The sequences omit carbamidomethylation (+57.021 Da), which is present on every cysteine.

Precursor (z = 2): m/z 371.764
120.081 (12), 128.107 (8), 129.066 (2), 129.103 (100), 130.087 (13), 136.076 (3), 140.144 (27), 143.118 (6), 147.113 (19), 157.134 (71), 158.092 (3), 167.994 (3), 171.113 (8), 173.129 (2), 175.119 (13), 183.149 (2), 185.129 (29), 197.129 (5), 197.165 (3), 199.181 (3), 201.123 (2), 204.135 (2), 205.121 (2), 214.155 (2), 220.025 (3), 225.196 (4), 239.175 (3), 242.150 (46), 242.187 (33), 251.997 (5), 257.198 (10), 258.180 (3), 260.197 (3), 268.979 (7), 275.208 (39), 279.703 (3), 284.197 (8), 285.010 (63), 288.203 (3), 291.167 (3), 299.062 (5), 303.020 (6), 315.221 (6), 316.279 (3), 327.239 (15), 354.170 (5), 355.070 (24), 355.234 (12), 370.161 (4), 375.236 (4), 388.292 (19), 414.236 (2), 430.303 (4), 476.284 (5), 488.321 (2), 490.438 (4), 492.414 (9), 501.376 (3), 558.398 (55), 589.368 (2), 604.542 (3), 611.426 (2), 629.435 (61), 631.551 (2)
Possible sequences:
1. LAGLLKK (confident, 99%)
Mods: none | Formula: C35H67N9O8 | Calculated monoisotopic mass: 741.5113 Da | Explained intensity: 68% | Bonds covered: 6 of 6 | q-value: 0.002 | Specificity: one end was not made by the enzyme
Annotated peaks:
120.081 12 ?
128.107 8 ?
129.066 2 AG internal
129.103 100 y1-H2O
130.087 13 y1-NH3
136.076 3 ?
140.144 27 ?
143.118 6 GL-CO internal
147.113 19 y1
157.134 71 a2
158.092 3 ?
167.994 3 ?
171.113 8 GL internal
173.129 2 ?
175.119 13 ?
183.149 2 ?
185.129 29 b2
197.129 5 ?
197.165 3 ?
199.181 3 ?
201.123 2 ?
204.135 2 ?
205.121 2 ?
214.155 2 a3
220.025 3 ?
225.196 4 ?
239.175 3 ?
242.150 46 b3
242.187 33 LK internal
251.997 5 ?
257.198 10 y2-H2O
258.180 3 y2-NH3
260.197 3 ?
268.979 7 ?
275.208 39 y2
279.703 3 y5++
284.197 8 GLL internal
285.010 63 ?
288.203 3 ?
291.167 3 ?
299.062 5 ?
303.020 6 ?
315.221 6 y6++
316.279 3 ?
327.239 15 a4
354.170 5 ?
355.070 24 ?
355.234 12 b4
370.161 4 ?
375.236 4 ?
388.292 19 y3
414.236 2 ?
430.303 4 ?
476.284 5 ?
488.321 2 ?
490.438 4 ?
492.414 9 ?
501.376 3 y4
558.398 55 y5
589.368 2 ?
604.542 3 ?
611.426 2 ?
629.435 61 y6
631.551 2 ?

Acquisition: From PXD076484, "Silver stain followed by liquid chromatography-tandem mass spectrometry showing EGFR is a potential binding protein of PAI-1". Sample origin: Homo sapiens. Experimental condition: strain: Panc-1; material: pancreatic ductal adenocarcinoma cells; treatment: pull-down with bait Flag-PAI-1; extract: anti-Flag immunoprecipitate. Proteolysis was carried out with trypsin. Instrument: Q Exactive Plus, HCD.